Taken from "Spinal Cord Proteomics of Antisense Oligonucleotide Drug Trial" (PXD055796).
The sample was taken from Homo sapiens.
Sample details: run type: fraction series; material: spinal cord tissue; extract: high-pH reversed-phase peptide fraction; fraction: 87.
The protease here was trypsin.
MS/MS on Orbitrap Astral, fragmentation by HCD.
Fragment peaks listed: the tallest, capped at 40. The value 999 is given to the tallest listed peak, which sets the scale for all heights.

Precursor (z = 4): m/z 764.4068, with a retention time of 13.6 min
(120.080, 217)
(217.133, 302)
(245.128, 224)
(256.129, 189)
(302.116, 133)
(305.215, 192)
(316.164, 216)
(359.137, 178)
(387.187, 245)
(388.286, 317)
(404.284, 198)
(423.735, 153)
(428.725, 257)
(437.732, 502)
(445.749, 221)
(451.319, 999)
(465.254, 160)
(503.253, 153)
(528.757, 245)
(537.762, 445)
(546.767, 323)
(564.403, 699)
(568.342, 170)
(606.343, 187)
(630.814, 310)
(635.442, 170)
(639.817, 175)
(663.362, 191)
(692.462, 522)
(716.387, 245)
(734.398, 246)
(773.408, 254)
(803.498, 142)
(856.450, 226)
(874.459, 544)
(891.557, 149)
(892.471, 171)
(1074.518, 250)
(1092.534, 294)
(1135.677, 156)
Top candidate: [+304.2071]-VSN[-17.0265]GAGTMSVSLVADENPFAQGALK[+304.2071]
Posterior probability: 35%
Not ruled out: other (prob. 65%)
Precursor neutral mass: 3053.598 Da
Annotation:
120.080 immonium F
217.133 int(PF-CO)
245.128 int(PF)
305.215 intact tag
316.164 int(PFA)
404.284 b1
451.319 y1
564.403 y2
568.342 y8++
635.442 y3
692.462 y4
716.387 b5
773.408 b6
803.498 y5-NH3
856.450 b7-H2O
874.459 b7
891.557 y6
1074.518 b9-H2O
1092.534 b9
1135.677 y8